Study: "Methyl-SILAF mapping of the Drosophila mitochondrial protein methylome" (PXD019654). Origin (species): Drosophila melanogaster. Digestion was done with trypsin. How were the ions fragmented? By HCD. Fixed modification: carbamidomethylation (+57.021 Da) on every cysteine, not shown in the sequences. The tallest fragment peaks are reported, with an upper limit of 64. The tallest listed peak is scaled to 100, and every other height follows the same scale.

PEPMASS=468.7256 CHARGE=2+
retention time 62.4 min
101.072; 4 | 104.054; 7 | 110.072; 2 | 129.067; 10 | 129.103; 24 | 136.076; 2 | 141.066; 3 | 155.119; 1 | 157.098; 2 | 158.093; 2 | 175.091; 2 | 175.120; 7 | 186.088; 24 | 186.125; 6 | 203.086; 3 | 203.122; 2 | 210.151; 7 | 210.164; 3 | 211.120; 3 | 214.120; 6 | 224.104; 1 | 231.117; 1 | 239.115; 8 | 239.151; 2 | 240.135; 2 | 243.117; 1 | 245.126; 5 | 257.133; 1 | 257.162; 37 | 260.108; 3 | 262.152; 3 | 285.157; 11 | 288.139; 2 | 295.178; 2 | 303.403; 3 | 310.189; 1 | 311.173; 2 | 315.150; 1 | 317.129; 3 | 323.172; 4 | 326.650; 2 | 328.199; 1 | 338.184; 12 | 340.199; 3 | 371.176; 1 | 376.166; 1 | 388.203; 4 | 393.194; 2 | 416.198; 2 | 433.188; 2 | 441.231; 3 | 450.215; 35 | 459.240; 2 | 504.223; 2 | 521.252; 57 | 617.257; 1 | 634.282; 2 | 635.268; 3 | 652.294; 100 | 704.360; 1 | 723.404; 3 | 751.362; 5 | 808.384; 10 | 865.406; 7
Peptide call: AGGVMAGMSR
ID confidence: 99%
Modifications: none; Theoretical neutral mass: 935.4317 Da; Mass error: +5.3 ppm; Bonds covered: 9 of 9; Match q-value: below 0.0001; Protein: Dipeptidase B, isoform A (Dip-B, Q9VFQ9); Protein's organism: Drosophila melanogaster; Observed mass: 935.437 Da
Ions assigned: 101.072 a2, 104.054 immonium M, 129.067 b2, 129.103 int(GV-CO), 157.098 int(GV), 158.093 a3, 175.091 int(MA-CO), 175.120 y1, 186.088 b3, 203.086 int(MA), 203.122 int(VM-CO), 214.120 int(GGV), 231.117 int(VM), 245.126 y2-NH3, 257.162 a4, 260.108 int(MAG), 262.152 y2, 285.157 b4, 288.139 int(GVM), 326.650 y6 2+, 376.166 y3-NH3, 388.203 a5, 393.194 y3, 416.198 b5, 433.188 y4-NH3, 450.215 y4, 504.223 y5-NH3, 521.252 y5, 634.282 y6-H2O, 635.268 y6-NH3, 652.294 y6, 751.362 y7, 808.384 y8, 865.406 y9